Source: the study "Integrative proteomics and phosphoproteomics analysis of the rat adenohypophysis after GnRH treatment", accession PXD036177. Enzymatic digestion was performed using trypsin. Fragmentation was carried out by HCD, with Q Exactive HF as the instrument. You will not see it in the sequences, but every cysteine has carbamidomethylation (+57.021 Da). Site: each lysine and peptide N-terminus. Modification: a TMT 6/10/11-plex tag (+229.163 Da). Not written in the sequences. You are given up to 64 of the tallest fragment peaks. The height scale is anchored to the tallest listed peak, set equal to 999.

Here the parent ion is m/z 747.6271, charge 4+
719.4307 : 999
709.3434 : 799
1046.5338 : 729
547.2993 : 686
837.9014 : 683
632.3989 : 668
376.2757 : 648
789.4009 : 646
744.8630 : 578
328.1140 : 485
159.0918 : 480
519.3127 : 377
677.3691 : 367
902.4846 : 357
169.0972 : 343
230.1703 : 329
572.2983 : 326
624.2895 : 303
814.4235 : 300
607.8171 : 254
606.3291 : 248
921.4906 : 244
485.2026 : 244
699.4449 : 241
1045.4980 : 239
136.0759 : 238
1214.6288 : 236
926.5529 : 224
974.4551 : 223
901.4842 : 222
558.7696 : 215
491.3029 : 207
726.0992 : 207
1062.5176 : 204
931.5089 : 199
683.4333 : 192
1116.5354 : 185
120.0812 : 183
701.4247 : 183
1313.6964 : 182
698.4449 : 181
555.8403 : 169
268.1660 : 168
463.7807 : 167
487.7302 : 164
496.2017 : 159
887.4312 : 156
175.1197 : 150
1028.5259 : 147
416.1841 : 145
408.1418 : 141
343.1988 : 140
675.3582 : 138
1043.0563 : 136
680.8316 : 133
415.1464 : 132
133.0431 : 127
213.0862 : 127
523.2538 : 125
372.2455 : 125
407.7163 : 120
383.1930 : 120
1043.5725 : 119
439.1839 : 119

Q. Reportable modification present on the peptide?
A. No reportable modification.

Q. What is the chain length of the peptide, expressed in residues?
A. The peptide has 24 residues.

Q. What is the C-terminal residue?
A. K, lysine.

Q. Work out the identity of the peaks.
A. 376.2757 y1+ +K | 491.3029 y2+ +D | 606.3291 y3+ +D | 677.3691 y4+ +A | 814.4235 y5+ +H | 407.7163 y5++ | 974.4551 y6+ +C | 487.7302 y6++ | 1045.4980 y7+ +A | 523.2538 y7++ | 1116.5354 y8+ +A | 558.7696 y8++ | 624.2895 y9++ +M | 680.8316 y10++ +L | 709.3434 y11++ +G | 744.8630 y12++ +A | 837.9014 y13++ +W | 887.4312 y14++ +V | 372.2455 b2+ +AA | 519.3127 b3+ +F | 632.3989 b4+ +L | 719.4307 b5+ +S | 931.5089 b7+ +PD | 1046.5338 b8+ +D | 1214.6288 b10+ +PA | 1313.6964 b11+ +V | 701.4247 b5-H2O+ | 1028.5259 b8-H2O+ | 169.0972 int PA | 213.0862 int PD | 268.1660 int PAV | 328.1140 int PDD | 383.1930 int DPAV | 415.1464 int SPDD | 496.2017 int PDDPA | 120.0812 Imm-F | 133.0431 Imm-C(cam) | 159.0918 Imm-W | 230.1703 intact tag

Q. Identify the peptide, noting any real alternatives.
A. AAFLSPDDPAVWAGLMAACHADDK
Conf.: high

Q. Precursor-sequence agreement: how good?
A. By calculation the m/z is 747.6254, which means an error of +2.3 ppm.